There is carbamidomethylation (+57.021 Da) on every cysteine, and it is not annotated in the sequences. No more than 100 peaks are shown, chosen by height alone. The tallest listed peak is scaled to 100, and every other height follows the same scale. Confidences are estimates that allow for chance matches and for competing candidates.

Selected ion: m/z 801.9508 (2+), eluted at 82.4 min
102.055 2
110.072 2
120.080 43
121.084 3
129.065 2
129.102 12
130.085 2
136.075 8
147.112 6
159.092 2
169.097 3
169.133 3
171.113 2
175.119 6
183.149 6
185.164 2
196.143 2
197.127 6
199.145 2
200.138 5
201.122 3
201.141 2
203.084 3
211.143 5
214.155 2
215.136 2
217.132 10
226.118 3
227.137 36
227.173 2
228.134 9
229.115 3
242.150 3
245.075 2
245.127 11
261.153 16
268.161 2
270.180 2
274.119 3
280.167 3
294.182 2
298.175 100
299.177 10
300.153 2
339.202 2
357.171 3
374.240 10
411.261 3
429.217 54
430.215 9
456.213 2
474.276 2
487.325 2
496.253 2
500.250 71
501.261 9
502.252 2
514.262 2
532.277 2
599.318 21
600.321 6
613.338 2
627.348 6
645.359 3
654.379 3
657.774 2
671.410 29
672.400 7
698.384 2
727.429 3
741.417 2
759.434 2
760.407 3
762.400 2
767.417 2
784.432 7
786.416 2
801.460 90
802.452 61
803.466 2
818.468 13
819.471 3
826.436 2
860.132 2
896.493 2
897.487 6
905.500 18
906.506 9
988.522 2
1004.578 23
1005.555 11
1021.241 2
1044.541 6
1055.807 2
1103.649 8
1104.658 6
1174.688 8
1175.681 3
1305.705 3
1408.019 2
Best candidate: [+42.0106]-AIAMAVVSFPSLLNK (high)
PTMs: acetylation on the N-terminus; Chemical formula: C74H123N17O20S; Precursor error: +1.2 ppm; Matched intensity: 63%; Bond coverage: 12 of 14; Order not shown by the fragments: A1-I2, P10-S11
Identified fragments: 120.08 (immonium F); 121.08 (immonium F+i); 129.10 (y1-H2O); 130.09 (y1-NH3); 147.11 (y1); 171.11 (int AV); 199.15 (a2); 200.14 (int LN-CO); 201.12 (int SL); 201.14 (int LN-CO+i); 203.08 (int AM); 217.13 (int FP-CO); 227.14 (b2); 227.17 (int LL); 228.13 (int LN); 245.13 (int FP); 261.15 (y2); 270.18 (a3); 274.12 (int AMA); 280.17 (b3-H2O); 298.18 (b3); 299.18 (b3+i); 374.24 (y3); 429.22 (b4); 487.33 (y4); 500.25 (b5); 599.32 (b6); 600.32 (b6+i); 654.38 (y6-NH3); 671.41 (y6); 698.38 (b7); 767.42 (b8-H2O); 818.47 (y7); 819.47 (y7+i); 905.50 (y8); 906.51 (y8+i); 1004.58 (y9); 1103.65 (y10); 1104.66 (y10+i); 1174.69 (y11); 1175.68 (y11+i); 1305.71 (y12)

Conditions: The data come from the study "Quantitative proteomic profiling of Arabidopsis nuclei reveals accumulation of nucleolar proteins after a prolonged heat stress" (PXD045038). Origin (species): Arabidopsis thaliana. The sample: strain: Col-0; material: seedling nuclei; time: 15-day-old seedlings; medium: MS medium with 1% sucrose; extract: nuclear protein extract. Enzymatic digestion was performed using trypsin. Data acquired on Q Exactive Plus.